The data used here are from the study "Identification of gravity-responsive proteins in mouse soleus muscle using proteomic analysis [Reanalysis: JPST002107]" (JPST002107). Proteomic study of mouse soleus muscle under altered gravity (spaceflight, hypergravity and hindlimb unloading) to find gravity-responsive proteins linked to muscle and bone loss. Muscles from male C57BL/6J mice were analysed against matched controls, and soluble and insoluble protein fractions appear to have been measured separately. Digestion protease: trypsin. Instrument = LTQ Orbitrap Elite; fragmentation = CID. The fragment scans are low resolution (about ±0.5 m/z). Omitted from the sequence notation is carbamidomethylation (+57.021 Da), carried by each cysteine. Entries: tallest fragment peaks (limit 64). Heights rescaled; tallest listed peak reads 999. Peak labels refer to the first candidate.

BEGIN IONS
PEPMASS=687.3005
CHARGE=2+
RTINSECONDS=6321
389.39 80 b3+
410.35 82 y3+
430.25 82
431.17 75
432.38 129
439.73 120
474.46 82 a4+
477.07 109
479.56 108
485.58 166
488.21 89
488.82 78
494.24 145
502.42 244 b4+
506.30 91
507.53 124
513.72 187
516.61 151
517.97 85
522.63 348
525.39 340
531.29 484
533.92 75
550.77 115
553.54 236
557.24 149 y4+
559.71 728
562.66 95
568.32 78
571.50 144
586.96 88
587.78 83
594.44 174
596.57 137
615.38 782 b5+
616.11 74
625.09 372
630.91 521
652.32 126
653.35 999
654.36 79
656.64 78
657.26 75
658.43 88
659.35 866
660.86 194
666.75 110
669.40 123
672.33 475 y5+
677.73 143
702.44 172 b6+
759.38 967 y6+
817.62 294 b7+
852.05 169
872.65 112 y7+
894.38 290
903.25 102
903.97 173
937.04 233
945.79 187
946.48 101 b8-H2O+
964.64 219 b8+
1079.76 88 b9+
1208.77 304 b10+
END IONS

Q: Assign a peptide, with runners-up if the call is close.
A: {"ICDLLSDFDEF": "99%"}